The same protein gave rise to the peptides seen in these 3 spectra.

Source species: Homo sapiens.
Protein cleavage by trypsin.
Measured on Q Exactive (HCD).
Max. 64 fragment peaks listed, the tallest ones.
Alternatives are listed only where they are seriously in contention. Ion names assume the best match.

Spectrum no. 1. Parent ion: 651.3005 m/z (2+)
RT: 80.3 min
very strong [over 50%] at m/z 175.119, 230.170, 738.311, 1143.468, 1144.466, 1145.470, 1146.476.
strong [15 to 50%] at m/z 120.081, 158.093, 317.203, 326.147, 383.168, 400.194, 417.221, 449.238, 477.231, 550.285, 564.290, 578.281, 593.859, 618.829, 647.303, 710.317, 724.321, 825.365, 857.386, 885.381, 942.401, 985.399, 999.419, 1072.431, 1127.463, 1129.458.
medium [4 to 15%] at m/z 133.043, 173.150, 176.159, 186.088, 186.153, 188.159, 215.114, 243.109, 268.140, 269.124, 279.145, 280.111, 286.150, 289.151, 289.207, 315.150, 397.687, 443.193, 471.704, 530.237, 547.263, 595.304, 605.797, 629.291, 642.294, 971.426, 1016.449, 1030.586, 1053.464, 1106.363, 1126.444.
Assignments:
y1 +R	175.119
y4 +GGQ	417.221
y5 +F	564.290
y6 +C[+57.0215]	724.321
y7 +T	825.365
y8 +C[+57.0215]	985.399
b1 +[+229.1629]-S	317.203
b2 +C[+57.0215]	477.231
b3 +T	578.281
b4 +C[+57.0215]	738.311
b5 +F	885.381
b6 +G	942.401
b7 +G	999.419
y1-NH3	158.093
y2-NH3	286.150
y4-NH3	400.194
y5-NH3	547.263
a1	289.207
a2	449.238
a3	550.285
a4	710.317
a5	857.386
a7	971.426
p-H2O²⁺	642.294
GQ internal	186.088
GGQ internal	243.109
imm. F	120.081
imm. C(cam)	133.043
cleaved tag	230.170
Peptide call: [+229.1629]-SC[+57.0215]TC[+57.0215]FGGQR
Estimated probability: 99%

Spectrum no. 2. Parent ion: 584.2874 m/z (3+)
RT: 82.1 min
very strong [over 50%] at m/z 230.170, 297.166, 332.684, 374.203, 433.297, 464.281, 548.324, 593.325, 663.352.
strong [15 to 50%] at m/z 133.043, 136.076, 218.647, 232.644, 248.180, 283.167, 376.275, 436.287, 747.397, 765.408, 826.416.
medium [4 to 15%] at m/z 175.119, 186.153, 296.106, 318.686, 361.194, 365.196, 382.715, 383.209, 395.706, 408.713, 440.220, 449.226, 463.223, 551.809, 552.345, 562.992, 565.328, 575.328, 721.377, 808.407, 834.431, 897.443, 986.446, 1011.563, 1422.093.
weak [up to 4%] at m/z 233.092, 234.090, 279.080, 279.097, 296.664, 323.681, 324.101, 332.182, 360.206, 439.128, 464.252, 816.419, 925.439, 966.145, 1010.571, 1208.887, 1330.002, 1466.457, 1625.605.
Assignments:
y1 +K[+229.1629]	376.275
y2 +G	433.297
y3 +D	548.324
y4 +D	663.352
y4²⁺	332.182
y5 +Y	826.416
y6 +C[+57.0215]	986.446
b2 +[+229.1629]-PH	464.281
b2²⁺	232.644
b3 +E	593.325
b3²⁺	297.166
b4²⁺ +A	332.684
b5 +T	765.408
b5²⁺	383.209
b6 +C[+57.0215]	925.439
b6²⁺	463.223
y5-H2O	808.407
b4-H2O²⁺	323.681
b5-H2O	747.397
b5-H2O²⁺	374.203
a2	436.287
a3	565.328
a6	897.443
YD internal	279.097
C[+57.0215]Y-CO internal	296.106
C[+57.0215]Y internal	324.101
C[+57.0215]YD internal	439.128
imm. C(cam)	133.043
imm. Y	136.076
cleaved tag	230.170
Peptide call: [+229.1629]-PHEATC[+57.0215]YDDGK[+229.1629]
Estimated probability: 99%

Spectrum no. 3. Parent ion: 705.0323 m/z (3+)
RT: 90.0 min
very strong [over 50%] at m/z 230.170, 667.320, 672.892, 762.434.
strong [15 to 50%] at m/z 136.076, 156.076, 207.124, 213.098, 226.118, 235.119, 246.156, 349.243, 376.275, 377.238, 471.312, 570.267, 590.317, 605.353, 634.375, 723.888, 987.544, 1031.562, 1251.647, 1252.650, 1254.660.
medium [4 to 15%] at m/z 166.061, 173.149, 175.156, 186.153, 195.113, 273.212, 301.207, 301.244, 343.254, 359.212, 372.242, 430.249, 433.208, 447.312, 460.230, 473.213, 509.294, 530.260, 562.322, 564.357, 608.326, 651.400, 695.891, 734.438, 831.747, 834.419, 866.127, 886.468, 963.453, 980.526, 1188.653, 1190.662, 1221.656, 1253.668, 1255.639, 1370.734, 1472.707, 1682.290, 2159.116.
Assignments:
y1 +H	156.076
y2 +G	213.098
y4 +PY	473.213
y5 +P	570.267
y6 +P	667.320
b1 +[+229.1629]-A	301.207
b2 +A	372.242
b3 +V	471.312
b4 +Y	634.375
b5 +Q	762.434
b7 +PQ	987.544
b9 +PH	1221.656
b11²⁺ +PQ	723.888
a1	273.212
a5	734.438
PQPH internal	460.230
imm. Y	136.076
cleaved tag	230.170
Peptide call: [+229.1629]-AAVYQPQPHPQPPPYGH
Estimated probability: 99%

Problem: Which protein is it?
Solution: Fibronectin (FN1, P02751).